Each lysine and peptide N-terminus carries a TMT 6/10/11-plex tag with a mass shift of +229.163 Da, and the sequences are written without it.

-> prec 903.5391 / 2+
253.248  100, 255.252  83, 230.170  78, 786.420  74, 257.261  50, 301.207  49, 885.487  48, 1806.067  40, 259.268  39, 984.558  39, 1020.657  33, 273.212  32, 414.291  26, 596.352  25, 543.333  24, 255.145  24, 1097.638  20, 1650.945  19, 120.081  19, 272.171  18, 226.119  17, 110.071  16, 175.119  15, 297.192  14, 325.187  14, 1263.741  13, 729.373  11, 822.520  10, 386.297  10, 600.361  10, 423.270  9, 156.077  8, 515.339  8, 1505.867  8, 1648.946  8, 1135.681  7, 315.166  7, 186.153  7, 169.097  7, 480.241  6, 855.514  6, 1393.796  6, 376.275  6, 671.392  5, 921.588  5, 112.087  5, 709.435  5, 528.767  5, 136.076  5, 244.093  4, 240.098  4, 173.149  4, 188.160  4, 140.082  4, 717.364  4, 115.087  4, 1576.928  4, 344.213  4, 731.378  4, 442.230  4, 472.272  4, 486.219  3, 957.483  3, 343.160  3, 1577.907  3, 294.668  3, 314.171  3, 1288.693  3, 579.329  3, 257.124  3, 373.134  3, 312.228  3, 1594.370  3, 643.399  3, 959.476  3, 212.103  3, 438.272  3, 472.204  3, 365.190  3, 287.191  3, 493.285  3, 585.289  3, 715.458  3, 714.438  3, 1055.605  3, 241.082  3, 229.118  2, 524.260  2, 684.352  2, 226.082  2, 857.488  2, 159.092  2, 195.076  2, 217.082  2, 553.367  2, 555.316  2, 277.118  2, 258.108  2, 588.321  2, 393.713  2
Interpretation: ALEGADVVIIPAGVPR - confident
Calculated mass: 1805.0614 Da
Precursor mass error: +1.3 ppm
Intensity explained: 56%
Bond coverage: 12 of 15
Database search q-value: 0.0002
Neutral mass: 1805.064 Da
Peak labels:
y1	175.119
y2	272.171
y6	596.352
y7	709.435
y8	822.520
y9	921.588
y10	1020.657
y11	1135.681
y13	1263.741
y15	1505.867
b1	301.207
b2	414.291
b3	543.333
b4	600.361
b5	671.392
b6	786.420
b7	885.487
b8	984.558
b9	1097.638
y2-NH3	255.145
y6-NH3	579.329
a1	273.212
a2	386.297
a3	515.339
a5	643.399
a7	857.488
precursor	1806.067
int(PA)	169.097
int(PAG)	226.119
int(EGA-H2O)	240.098
int(GAD)	244.093
int(EGA)	258.108
int(VVI)	312.228
int(DVV)	314.171
int(PAGV)	325.187
int(GADV)	343.160
int(EGAD)	373.134
immonium R-NH3	112.087
intact tag	230.170

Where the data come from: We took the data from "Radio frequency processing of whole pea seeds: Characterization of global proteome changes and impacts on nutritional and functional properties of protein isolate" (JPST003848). This sample is of Lathyrus oleraceus subsp. oleraceus origin. Recorded for this sample: material: seed protein isolate. Proteolysis was carried out with trypsin. The data come from Q Exactive.